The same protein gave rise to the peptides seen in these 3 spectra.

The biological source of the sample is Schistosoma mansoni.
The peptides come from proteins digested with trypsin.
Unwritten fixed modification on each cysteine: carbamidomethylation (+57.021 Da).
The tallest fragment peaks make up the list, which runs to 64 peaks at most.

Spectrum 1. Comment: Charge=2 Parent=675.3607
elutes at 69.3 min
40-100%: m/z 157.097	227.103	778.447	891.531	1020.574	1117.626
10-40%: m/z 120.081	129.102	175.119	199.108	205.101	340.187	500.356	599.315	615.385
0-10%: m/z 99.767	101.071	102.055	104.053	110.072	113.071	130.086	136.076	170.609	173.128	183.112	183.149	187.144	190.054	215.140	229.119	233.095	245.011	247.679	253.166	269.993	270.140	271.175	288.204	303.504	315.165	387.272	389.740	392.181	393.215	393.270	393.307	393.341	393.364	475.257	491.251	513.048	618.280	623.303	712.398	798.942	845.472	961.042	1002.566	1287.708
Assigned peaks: 175.119 [y1 +R]; 288.204 [y2 +L]; 387.272 [y3 +V]; 500.356 [y4 +L]; 615.385 [y5 +D]; 778.447 [y6 +Y]; 891.531 [y7 +L]; 1020.574 [y8 +E]; 1117.626 [y9 +P]; 233.095 [b2 +TM]; 271.175 [y2-NH3]; 1002.566 [y8-H2O]; 205.101 [a2]; 199.108 [int PE-CO]; 227.103 [int PE]; 229.119 [int DL]; 340.187 [int PEL]; 392.181 [int LYD]; 491.251 [int YDLV]; 618.280 [int PELYD]; 102.055 [imm E]; 104.053 [imm M]; 136.076 [imm Y]
Top hit: TMPELYDLVLR
Confidence: firm, 99%

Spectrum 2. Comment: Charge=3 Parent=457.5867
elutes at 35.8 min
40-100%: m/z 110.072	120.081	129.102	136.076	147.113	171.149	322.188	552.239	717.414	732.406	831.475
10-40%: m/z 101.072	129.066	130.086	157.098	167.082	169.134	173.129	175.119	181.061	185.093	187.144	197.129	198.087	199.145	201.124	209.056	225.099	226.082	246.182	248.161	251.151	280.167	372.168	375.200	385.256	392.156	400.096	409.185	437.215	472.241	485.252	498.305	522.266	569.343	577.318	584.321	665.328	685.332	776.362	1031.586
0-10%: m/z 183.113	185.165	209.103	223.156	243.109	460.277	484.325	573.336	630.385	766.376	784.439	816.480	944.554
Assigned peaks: 147.113 [y1 +K]; 248.161 [y2 +T]; 498.305 [y4 +HL]; 569.343 [y5 +A]; 732.406 [y6 +Y]; 831.475 [y7 +V]; 944.554 [y8 +I]; 1031.586 [y9 +S]; 243.109 [b2 +QN]; 129.102 [y1-H2O]; 130.086 [y1-NH3]; 225.099 [b2-H2O]; 226.082 [b2-NH3]; 409.185 [b4-H2O]; 522.266 [b5-H2O]; 101.072 [a1]; 322.188 [int AHL]; 372.168 [int YAH]; 485.252 [int YAHL]; 110.072 [imm H]; 136.076 [imm Y]
Top hit: QNPSIVYAHLTK
Confidence: firm, 99%
Further peaks fit a co-eluting peptide: VVSGIDVVK (2+), giving 199.145 [b2]; 246.182 [y2]; 460.277 [y4]; 630.385 [y6]; 717.414 [y7]; 816.480 [y8]

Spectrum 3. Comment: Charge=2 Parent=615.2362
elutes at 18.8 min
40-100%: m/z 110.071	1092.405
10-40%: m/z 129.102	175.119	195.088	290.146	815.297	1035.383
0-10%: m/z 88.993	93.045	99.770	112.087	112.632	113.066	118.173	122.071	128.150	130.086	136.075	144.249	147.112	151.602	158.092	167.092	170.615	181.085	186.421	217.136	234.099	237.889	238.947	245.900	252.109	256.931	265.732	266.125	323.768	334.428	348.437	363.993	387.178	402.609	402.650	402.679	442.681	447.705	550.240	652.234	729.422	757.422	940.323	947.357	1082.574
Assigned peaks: 175.119 [y1 +R]; 290.146 [y2 +D]; 652.234 [y5 +SCD]; 815.297 [y6 +Y]; 1035.383 [y8 +GY]; 1092.405 [y9 +G]; 195.088 [b2 +HG]; 252.109 [b3 +G]; 940.323 [b8]; 158.092 [y1-NH3]; 234.099 [b3-H2O]; 167.092 [a2]; 110.071 [imm H]; 112.087 [imm R-NH3]; 136.075 [imm Y]
Top hit: HGGYYSCDDR
Confidence: firm, 99%

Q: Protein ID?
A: alpha-L-fucosidase (A0A3Q0KP50).

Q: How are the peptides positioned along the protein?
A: TMPELYDLVLR (211-221), HGGYYSCDDR (272-281), QNPSIVYAHLTK (418-429).

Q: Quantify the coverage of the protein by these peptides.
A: Together they cover 33 out of 527 residues (6%).